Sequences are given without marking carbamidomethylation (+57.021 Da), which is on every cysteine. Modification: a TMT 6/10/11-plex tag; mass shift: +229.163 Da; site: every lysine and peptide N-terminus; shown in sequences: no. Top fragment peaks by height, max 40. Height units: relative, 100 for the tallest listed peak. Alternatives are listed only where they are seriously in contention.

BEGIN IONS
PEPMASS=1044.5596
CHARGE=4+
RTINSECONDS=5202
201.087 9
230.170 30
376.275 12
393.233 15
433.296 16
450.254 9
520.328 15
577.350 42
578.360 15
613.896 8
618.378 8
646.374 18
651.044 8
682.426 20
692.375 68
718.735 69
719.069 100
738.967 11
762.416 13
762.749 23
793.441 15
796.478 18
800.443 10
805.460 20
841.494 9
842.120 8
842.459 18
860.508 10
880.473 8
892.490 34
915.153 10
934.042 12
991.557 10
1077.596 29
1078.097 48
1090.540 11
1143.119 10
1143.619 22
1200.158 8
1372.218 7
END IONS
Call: TIGTKPVAHIDQFTADMLGSAELAEEVSLN[Deamidated]GSGK
Probability: 0.90
Precursor mass error: +0.4 ppm
Share of listed intensity explained: 79%
Bond coverage: 16 of 33
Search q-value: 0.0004
Source protein: T-complex protein 1 subunit delta (Cct4, P80315)
Location: 339-372
Taxon: Mus musculus
Marked peaks:
* 376.275 = y1
* 433.296 = y2
* 520.328 = y3
* 577.350 = y4
* 692.375 = y5
* 805.460 = y6
* 892.490 = y7
* 991.557 = y8
* 613.896 = b8^2
* 682.426 = b9^2
* 738.967 = b10^2
* 796.478 = b11^2
* 860.508 = b12^2
* 934.042 = b13^2
* 1077.596 = b16^2
* 718.735 = b16^3
* 1143.119 = b17^2
* 762.416 = b17^3
* 201.087 = AE internal
* 230.170 = cleaved tag
* 719.069 = b16^3 13C
* 762.749 = b17^3 13C
* 1078.097 = b16^2 13C
* 1143.619 = b17^2 13C

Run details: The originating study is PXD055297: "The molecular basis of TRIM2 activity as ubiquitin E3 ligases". Species listed for the study: Homo sapiens and Mus musculus. Sample details: method: TMT isobaric labelling, high pH reversed-phase fractionation, nanoLC-MS/MS DDA; fraction: fraction 3. The peptides come from proteins digested with trypsin. Which fragmentation method? HCD.